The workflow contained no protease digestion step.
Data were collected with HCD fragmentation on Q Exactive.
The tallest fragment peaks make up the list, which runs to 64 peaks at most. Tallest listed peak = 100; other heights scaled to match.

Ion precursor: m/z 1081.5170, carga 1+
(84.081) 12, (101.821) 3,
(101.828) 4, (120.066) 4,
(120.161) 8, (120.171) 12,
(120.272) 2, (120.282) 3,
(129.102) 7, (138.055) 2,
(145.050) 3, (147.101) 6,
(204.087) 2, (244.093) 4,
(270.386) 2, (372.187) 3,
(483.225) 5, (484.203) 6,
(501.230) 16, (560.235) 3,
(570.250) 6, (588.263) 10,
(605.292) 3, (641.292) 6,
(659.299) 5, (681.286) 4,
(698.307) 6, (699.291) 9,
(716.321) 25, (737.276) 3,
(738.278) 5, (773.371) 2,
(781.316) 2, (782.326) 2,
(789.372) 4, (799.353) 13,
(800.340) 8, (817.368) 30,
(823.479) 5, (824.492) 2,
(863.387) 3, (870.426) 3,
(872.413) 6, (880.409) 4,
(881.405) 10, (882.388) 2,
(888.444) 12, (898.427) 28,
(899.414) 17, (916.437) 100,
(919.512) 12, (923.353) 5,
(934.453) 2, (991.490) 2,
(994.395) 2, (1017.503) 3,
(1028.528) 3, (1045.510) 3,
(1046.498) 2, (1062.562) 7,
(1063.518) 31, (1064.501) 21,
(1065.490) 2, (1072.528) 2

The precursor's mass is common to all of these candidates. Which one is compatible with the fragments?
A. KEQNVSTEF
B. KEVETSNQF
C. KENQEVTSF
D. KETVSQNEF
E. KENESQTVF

E

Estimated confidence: 99%
Annotated peaks: 84.081 -> imm. K-17; 244.093 -> int EN; 372.187 -> b_3; 483.225 -> b_4-18; 484.203 -> b_4-17; 501.230 -> b_4; 570.250 -> b_5-18; 588.263 -> b_5; 698.307 -> b_6-18; 699.291 -> b_6-17; 716.321 -> b_6; 789.372 -> a_7; 799.353 -> b_7-18; 800.340 -> b_7-17; 817.368 -> b_7; 888.444 -> a_8; 898.427 -> b_8-18; 899.414 -> b_8-17; 916.437 -> b_8